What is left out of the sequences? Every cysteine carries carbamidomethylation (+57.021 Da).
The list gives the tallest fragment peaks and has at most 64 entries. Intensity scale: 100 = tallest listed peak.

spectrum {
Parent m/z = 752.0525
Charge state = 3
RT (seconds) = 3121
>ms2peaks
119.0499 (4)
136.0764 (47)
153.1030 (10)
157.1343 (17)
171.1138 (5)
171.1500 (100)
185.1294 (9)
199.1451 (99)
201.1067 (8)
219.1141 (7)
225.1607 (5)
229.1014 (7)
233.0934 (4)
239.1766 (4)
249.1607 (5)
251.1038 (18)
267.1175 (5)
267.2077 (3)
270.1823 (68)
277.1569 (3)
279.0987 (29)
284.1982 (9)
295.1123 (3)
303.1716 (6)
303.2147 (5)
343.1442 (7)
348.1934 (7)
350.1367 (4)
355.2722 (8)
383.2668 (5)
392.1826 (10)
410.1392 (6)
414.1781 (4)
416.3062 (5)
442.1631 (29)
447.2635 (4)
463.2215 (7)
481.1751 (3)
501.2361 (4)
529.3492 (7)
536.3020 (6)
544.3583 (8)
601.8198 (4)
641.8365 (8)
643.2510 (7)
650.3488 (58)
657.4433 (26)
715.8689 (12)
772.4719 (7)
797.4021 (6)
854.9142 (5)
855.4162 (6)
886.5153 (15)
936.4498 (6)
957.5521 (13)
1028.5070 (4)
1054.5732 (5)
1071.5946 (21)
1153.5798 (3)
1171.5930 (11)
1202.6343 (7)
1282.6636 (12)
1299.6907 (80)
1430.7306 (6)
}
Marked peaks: 136.0764 = imm(Y), 157.1343 = int(AL-CO), 171.1138 = int(VA), 171.1500 = a2, 185.1294 = int(AL), 199.1451 = b2, 201.1067 = int(MP-CO), 229.1014 = int(MP), 249.1607 = int(LY-CO), 251.1038 = int(YD-CO), 267.1175 = int(YM-CO), 270.1823 = b3, 277.1569 = int(LY), 279.0987 = int(YD), 284.1982 = int(VAL), 295.1123 = int(YM), 303.2147 = y2, 343.1442 = int(PMN), 348.1934 = int(ALY), 355.2722 = a4, 383.2668 = b4, 392.1826 = int(LYD), 410.1392 = int(DYM), 442.1631 = int(YDY), 447.2635 = int(VALY), 463.2215 = int(ALYD), 536.3020 = y9 2+, 544.3583 = y4, 601.8198 = y10 2+, 641.8365 = y11-NH3 2+, 643.2510 = int(PMNAND), 650.3488 = y11 2+, 657.4433 = y5, 715.8689 = y12 2+, 772.4719 = y6, 797.4021 = y13 2+, 854.9142 = y14 2+, 855.4162 = y14 2+ isotope, 886.5153 = y7, 936.4498 = y15 2+, 957.5521 = y8, 1028.5070 = y17 2+, 1054.5732 = y9-NH3, 1071.5946 = y9, 1202.6343 = y10, 1282.6636 = y11-NH3, 1299.6907 = y11, 1430.7306 = y12
Leading candidate: VVALYDYMPMNANDLQLRK
How sure: very high
Modified residues: none
Precursor error: +3.1 ppm
Bond coverage: 15 of 18
Neutral mass: 2253.136 Da
Order taken from the database: Q16-L17, R18-K19

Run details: The biological source of the sample is Homo sapiens. The protease here was trypsin. Fragmentation = HCD.